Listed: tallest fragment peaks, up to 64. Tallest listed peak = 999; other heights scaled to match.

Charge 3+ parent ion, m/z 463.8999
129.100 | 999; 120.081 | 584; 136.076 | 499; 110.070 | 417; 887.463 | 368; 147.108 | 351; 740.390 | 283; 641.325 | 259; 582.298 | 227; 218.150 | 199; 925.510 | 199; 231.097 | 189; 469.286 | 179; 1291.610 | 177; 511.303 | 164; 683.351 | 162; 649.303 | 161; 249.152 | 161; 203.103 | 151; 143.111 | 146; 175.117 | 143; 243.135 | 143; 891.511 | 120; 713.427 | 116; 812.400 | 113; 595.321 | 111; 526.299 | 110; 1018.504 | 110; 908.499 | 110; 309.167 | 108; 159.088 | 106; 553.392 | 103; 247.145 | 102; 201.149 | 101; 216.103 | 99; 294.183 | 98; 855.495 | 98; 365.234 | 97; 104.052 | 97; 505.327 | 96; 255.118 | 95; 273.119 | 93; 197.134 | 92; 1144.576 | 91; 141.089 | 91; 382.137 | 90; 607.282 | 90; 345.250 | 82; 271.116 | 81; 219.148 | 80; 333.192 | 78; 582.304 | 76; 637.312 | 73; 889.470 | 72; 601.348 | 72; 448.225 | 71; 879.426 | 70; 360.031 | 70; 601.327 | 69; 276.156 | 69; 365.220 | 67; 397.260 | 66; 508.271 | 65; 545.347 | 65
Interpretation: VGNTMFVDEHLK [tentative, 60%] or LGNAM(+15.99)FVDEHLK [tentative, 40%]
Measured neutral mass: 1388.678 Da
Peak labels, assuming the first:
129.100 | 999 a2; 120.081 | 584 imm(F); 136.076 | 499 none; 110.070 | 417 imm(H); 887.463 | 368 y7; 147.108 | 351 none; 740.390 | 283 y6; 641.325 | 259 y5; 582.298 | 227 none; 218.150 | 199 none; 925.510 | 199 none; 231.097 | 189 none; 469.286 | 179 none; 1291.610 | 177 none; 511.303 | 164 none; 683.351 | 162 none; 649.303 | 161 none; 249.152 | 161 none; 203.103 | 151 none; 143.111 | 146 none; 175.117 | 143 none; 243.135 | 143 none; 891.511 | 120 none; 713.427 | 116 none; 812.400 | 113 none; 595.321 | 111 none; 526.299 | 110 y4; 1018.504 | 110 y8; 908.499 | 110 none; 309.167 | 108 none; 159.088 | 106 none; 553.392 | 103 none; 247.145 | 102 none; 201.149 | 101 none; 216.103 | 99 none; 294.183 | 98 none; 855.495 | 98 none; 365.234 | 97 none; 104.052 | 97 imm(M); 505.327 | 96 none; 255.118 | 95 none; 273.119 | 93 int GNT; 197.134 | 92 none; 1144.576 | 91 none; 141.089 | 91 none; 382.137 | 90 int DEH; 607.282 | 90 none; 345.250 | 82 none; 271.116 | 81 none; 219.148 | 80 none; 333.192 | 78 none; 582.304 | 76 none; 637.312 | 73 none; 889.470 | 72 none; 601.348 | 72 none; 448.225 | 71 none; 879.426 | 70 none; 360.031 | 70 none; 601.327 | 69 none; 276.156 | 69 none; 365.220 | 67 none; 397.260 | 66 y3; 508.271 | 65 none; 545.347 | 65 none

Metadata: The protease used was trypsin.